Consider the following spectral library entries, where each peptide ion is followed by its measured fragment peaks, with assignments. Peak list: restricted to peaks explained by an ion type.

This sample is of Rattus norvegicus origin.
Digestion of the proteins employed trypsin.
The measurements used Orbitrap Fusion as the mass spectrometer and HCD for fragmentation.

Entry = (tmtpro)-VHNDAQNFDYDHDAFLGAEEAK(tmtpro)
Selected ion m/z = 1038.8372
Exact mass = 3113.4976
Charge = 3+
M/Z int label
252.109 82 internal HN
253.093 337 internal DH
305.214 489 cleaved tag
324.130 124 internal HDA
367.136 74 internal HND
368.120 139 internal DHD
376.288 399 a1
385.709 269 b4++
404.283 819 b1
421.228 191 b5++
439.156 76 internal DHDA
451.320 783 y1
485.257 197 b6++
513.346 132 a2
522.357 600 y2
531.183 141 internal DYDH
541.342 325 b2
542.279 237 b7++
615.812 109 b8++
651.399 339 y3
655.384 188 b3
664.813 79 b9-NH3++
673.326 201 b9++
762.432 76 y4-H2O
770.411 497 b4
780.442 303 y4
803.863 118 b11-NH3++
812.371 140 b11++
812.872 185 b11++ iso1
841.448 185 b5
851.479 191 y5
890.489 78 y6-H2O
908.500 910 y6
929.410 80 b13-H2O++
929.905 241 b13-NH3++
938.414 646 b13++
938.915 999 b13++ iso1
969.507 218 b6
973.933 308 b14++
1021.584 344 y7
1047.467 128 b15++
1047.968 240 b15++ iso1
1083.552 144 b7
1168.654 170 y8
1239.688 137 y9
1345.647 144 b9
1354.716 89 y10
1623.732 120 b11
Confidence: very high, 99%

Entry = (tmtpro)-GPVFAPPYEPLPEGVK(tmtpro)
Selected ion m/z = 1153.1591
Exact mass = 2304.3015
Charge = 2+
M/Z int label
136.076 61 imm Y
169.134 40 internal PV-CO
183.149 24 internal PL-CO
195.113 27 internal PP
197.128 24 internal PV
211.144 28 internal PL
227.103 53 internal EP
233.129 65 internal PY-CO
261.124 56 internal PY
284.124 55 internal PEG
305.214 157 cleaved tag
334.241 63 a1
358.176 100 internal PPY
362.236 619 b1
383.192 44 internal PEGV
390.166 101 internal PYE
451.320 575 y1
459.289 40 b2
487.219 351 internal PPYE
530.362 551 a3
550.388 62 y2
558.357 760 b3
584.271 65 internal PPYEP
593.330 24 internal PLPEGV
607.410 352 y3
677.430 479 a4
697.356 138 internal PPYEPL
705.425 999 b4
736.451 38 y4
748.466 110 a5
765.428 42 y11++
776.462 657 b5
815.495 55 y5-H2O
833.505 908 y5
946.587 59 y6
1043.642 248 y7
1335.746 30 y9
1432.793 43 y10
1529.853 139 y11
Confidence: very high, 99%

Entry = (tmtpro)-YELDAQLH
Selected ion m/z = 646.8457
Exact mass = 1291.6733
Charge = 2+
M/Z int label
136.076 30 imm Y
156.077 999 y1
159.076 26 internal DA-CO
187.072 29 internal DA
200.103 42 internal AQ
229.118 46 internal LD
251.150 96 y2-H2O
269.161 136 y2
305.214 150 cleaved tag
315.130 16 internal DAQ
380.193 36 y3-NH3
440.283 49 a1
468.257 29 y4
468.278 157 b1
569.326 27 a2
597.320 308 b2
682.411 18 a3
710.404 101 b3
825.432 443 b4
896.469 146 b5
1024.528 113 b6
Confidence: very high, 99%

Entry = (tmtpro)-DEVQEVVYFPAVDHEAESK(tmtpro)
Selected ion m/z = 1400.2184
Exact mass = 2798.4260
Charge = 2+
M/Z int label
253.093 235 internal DH
305.214 246 cleaved tag
420.242 648 b1
451.320 315 y1
538.352 396 y2
549.284 500 b2
620.356 289 a3
648.352 486 b3
649.293 236 internal PAVDHE
667.394 356 y3
738.432 402 y4
776.409 484 b4
905.453 954 b5
1004.524 999 b6
1103.587 617 b7
1266.652 267 b8
1386.715 385 y10
Confidence: very high, 99%

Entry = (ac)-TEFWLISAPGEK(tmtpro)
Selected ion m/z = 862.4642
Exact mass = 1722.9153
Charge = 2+
M/Z int label
120.081 176 imm F
144.066 35 b1
155.082 13 internal PG
159.092 189 imm W
249.123 21 internal EF-CO
255.097 643 b2-H2O
272.176 41 internal WL-CO
273.108 149 b2
277.118 14 internal EF
284.124 19 internal PGE
300.171 56 internal WL
305.214 60 cleaved tag
306.160 43 internal FW-CO
334.155 96 internal FW
355.160 15 internal APGE
392.182 200 a3
402.166 34 b3-H2O
420.176 999 b3
445.187 17 internal EFW-H2O
447.238 14 internal FWL
451.320 210 y1
463.197 31 internal EFW
578.261 101 a4
580.362 60 y2
588.245 37 b4-H2O
606.255 686 b4
637.384 84 y3
716.424 31 y4-H2O
719.339 62 b5
734.436 960 y4
805.473 133 y5
892.505 171 y6
1005.589 77 y7
Confidence: very high, 99%